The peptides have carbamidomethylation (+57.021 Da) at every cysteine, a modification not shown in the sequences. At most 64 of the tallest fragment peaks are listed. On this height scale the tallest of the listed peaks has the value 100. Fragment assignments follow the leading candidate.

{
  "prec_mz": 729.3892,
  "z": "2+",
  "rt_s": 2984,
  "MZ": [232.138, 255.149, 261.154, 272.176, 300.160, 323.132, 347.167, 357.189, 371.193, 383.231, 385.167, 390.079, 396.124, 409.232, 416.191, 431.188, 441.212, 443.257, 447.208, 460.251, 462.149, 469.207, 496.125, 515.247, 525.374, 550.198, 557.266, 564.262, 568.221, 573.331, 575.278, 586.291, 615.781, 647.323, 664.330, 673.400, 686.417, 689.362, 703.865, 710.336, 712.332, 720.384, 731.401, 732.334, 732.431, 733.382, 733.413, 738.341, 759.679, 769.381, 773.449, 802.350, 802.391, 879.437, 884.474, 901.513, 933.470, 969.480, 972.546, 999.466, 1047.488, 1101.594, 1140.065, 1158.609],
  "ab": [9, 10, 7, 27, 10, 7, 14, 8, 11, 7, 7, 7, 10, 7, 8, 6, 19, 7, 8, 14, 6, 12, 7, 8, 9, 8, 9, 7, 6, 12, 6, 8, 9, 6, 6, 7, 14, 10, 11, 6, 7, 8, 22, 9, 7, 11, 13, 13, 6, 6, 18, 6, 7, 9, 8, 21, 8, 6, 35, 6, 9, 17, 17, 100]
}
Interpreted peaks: 1158.609 y11; 972.546 y9; 272.176 a2; 901.513 y8; 773.449 y7; 1101.594 y10; 686.417 y6; 347.167 y3; 460.251 y4; 573.331 y5; 371.193 int(IGEA); 232.138 y2; 557.266 b5; 720.384 precursor-H2O²⁺; 357.189 b3; 884.474 y8-NH3
Putative peptide: WIGEAQSILIN(+0.98)GR
Probability correct: 0.98
Chemical formula: C65H104N18O20
Theoretical neutral mass: 1456.7674 Da
Error: -2.5 ppm
Bonds covered: 10 of 12
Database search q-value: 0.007

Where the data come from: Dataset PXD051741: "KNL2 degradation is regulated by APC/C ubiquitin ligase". Organism of origin: Arabidopsis thaliana. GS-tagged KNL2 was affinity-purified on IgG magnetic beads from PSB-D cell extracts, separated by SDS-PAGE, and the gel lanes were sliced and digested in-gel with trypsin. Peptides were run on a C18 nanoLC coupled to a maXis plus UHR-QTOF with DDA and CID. Conditions of this sample: extract: IgG bead affinity purification, in-gel tryptic digest. Enzymatic digestion was performed using trypsin. Analysis was carried out on maXis.